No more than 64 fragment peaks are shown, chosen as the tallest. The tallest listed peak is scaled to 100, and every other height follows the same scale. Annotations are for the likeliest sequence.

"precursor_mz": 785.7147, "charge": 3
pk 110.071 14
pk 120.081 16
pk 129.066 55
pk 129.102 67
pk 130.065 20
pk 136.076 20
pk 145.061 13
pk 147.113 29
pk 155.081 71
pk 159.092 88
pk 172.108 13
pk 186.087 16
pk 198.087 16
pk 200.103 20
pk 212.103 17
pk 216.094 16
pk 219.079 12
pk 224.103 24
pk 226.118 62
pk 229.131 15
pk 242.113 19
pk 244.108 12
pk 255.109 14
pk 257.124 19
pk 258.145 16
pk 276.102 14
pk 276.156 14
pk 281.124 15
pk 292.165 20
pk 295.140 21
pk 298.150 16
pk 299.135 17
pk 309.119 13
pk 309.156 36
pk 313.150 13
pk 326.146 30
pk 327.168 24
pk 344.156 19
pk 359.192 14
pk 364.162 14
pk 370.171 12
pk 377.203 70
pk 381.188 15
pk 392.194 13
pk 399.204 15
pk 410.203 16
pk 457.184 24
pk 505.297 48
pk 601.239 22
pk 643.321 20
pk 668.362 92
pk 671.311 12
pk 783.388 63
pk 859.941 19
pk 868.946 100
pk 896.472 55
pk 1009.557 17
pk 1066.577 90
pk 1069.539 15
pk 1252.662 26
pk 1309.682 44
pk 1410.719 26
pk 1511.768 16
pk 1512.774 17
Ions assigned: [(147.113, "y1 +K"), (276.156, "y2 +E"), (377.203, "y3 +T"), (505.297, "y4 +K"), (668.362, "y5 +Y"), (783.388, "y6 +D"), (392.194, "y6^2"), (896.472, "y7 +L"), (1009.557, "y8 +L"), (1066.577, "y9 +G"), (1252.662, "y10 +W"), (1309.682, "y11 +G"), (1410.719, "y12 +T"), (1511.768, "y13 +T"), (868.946, "y16^2 +PGA"), (129.066, "b2 +AG"), (200.103, "b3 +A"), (257.124, "b4 +G"), (344.156, "b5 +S"), (129.102, "y1-H2O"), (258.145, "y2-H2O"), (359.192, "y3-H2O"), (859.941, "y16-H2O^2"), (326.146, "b5-H2O"), (457.184, "b6-H2O"), (601.239, "b8-H2O"), (172.108, "a3"), (229.131, "a4"), (145.061, "internal GS"), (155.081, "internal PG"), (186.087, "internal GAG"), (219.079, "internal SM"), (224.103, "internal GSP-H2O"), (226.118, "internal PGA"), (242.113, "internal GSP"), (244.108, "internal GW"), (276.102, "internal GSM"), (292.165, "internal YK"), (299.135, "internal GSPG"), (313.150, "internal SPGA"), (327.168, "internal PGAT"), (136.076, "Y immonium"), (159.092, "W immonium"), (1512.774, "y13 M+1")]
Likeliest peptide: AGAGSMGSPGATTGWGLLDYKTEK
Estimated confidence: high
Not ruled out: none found
PTMs: none; Formula: C102H159N27O35S; Calculated mass: 2354.1213 Da; Precursor error: +0.4 ppm; Observed mass: 2354.122 Da

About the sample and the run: Recorded for this sample: run type: standard. Tandem mass spectra were obtained by HCD. Source: synthetic peptides.